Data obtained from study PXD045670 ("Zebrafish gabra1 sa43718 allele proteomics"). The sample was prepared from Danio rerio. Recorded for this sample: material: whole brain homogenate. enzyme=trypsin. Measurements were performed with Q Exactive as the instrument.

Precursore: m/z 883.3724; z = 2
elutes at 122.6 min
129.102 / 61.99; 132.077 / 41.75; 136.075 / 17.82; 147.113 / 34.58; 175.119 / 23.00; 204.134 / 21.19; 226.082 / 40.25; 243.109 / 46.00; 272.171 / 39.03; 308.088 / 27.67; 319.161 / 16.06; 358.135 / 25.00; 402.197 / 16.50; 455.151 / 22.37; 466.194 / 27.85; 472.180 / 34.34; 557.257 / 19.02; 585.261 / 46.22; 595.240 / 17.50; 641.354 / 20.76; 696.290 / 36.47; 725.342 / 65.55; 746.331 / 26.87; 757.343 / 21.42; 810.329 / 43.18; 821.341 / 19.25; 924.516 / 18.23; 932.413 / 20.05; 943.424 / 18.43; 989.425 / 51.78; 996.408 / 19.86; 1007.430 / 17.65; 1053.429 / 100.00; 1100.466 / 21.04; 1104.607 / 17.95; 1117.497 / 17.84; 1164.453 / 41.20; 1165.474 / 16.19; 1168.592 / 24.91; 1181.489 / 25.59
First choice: NQDNLQGWNTEM(ox)DGK (confidence 99%)
Chemical formula: C71H108N22O29S
Monoisotopic mass: 1764.7373 Da
Precursor error: -4.0 ppm
Share of listed intensity explained: 65%
Bond coverage: 13 of 14
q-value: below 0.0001
Source protein: UMP-CMP kinase (cmpk, Q7ZWE9)
Species: Danio rerio
Order not shown by the fragments: N1-Q2
Matched peaks:
129.102 → y1-H2O
147.113 → y1
204.134 → y2
226.082 → b2-NH3
243.109 → b2
319.161 → y3
358.135 → b3
402.197 → y4-CH4SO
455.151 → b4-NH3
466.194 → y4
472.180 → b4
585.261 → b5
595.240 → y5
696.290 → y6
746.331 → y7-CH4SO
810.329 → y7
932.413 → y8-CH4SO
989.425 → y9-CH4SO
996.408 → y8
1053.429 → y9
1117.497 → y10-CH4SO
1164.453 → y10-NH3
1181.489 → y10